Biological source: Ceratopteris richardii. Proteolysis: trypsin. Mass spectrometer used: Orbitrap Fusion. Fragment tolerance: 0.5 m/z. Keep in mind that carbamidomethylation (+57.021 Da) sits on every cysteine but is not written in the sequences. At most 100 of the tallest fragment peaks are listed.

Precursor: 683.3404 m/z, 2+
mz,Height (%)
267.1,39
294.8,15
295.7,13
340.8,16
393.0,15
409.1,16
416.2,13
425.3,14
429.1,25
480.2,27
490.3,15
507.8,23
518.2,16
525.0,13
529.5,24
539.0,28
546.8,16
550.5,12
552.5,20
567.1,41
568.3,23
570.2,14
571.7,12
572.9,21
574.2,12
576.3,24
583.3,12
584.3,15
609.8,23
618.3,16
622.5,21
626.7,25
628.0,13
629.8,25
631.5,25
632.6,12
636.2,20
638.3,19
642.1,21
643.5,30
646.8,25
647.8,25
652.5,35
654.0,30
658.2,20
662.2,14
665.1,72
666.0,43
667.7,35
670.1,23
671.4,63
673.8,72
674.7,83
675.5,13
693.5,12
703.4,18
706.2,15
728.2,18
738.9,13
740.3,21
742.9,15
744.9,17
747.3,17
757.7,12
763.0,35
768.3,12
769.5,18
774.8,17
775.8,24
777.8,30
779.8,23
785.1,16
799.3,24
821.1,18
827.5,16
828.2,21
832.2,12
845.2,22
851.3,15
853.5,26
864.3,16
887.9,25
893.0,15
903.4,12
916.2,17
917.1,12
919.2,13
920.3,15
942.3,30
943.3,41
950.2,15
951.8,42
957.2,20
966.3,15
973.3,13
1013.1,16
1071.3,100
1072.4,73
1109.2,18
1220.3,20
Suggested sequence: FFEDFISAYVK (99%)
Formula: C68H92N12O18 | Calculated mass: 1364.6653 Da | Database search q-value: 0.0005 | Protein: L-ascorbate peroxidase (KP509_30G012400, A0A8T2R1X7) | Residues: 341-351 | Organism: Ceratopteris richardii | Observed mass: 1364.666 Da | Order taken from the database: F5-I6, Y9-K11
Fragment assignments: y3 at 409.1, y4 at 480.2, y5 at 567.1, y8 at 942.3, y9 at 1071.3, y10(2+) at 609.8, b4 at 539.0, b6 at 799.3, b8 at 957.2, a2 at 267.1, y9 iso1 at 1072.4